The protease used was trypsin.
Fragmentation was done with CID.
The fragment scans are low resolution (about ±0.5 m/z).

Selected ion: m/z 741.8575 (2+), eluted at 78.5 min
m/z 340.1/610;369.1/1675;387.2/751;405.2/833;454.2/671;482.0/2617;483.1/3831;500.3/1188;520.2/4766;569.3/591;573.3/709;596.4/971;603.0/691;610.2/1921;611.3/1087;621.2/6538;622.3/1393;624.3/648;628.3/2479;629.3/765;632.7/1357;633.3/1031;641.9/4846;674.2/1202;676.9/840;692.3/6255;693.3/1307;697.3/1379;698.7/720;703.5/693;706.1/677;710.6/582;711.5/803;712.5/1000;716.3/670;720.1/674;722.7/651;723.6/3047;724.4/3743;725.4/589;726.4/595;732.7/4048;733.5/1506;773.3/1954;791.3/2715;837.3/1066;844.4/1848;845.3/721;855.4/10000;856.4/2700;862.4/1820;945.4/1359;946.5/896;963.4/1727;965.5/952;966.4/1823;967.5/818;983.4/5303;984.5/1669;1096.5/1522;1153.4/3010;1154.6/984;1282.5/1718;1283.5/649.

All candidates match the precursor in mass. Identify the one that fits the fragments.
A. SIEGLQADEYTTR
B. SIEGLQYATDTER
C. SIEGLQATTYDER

B; SIEGLQYATDTER. The b and y ions that match come to 10 for A, 17 for B and 10 for C.

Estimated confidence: 99%
Fragment assignments: b4-H2O 369.1, y3 405.2, b5 500.3, y4 520.2, b6-H2O 610.2, y5 621.2, y5 M+1 622.3, b6 628.3, b6 M+1 629.3, y11(2+) 641.9, y6-H2O 674.2, y6 692.3, y6 M+1 693.3, parent-H2O(2+) 732.7, b7-H2O 773.3, b7 791.3, y7-H2O 837.3, b8-H2O 844.4, y7 855.4, y7 M+1 856.4, b8 862.4, b9-H2O 945.4, b9-H2O M+1 946.5, b9 963.4, y8 983.4, y8 M+1 984.5, y9 1096.5, y10 1153.4, y10 M+1 1154.6, y11 1282.5, y11 M+1 1283.5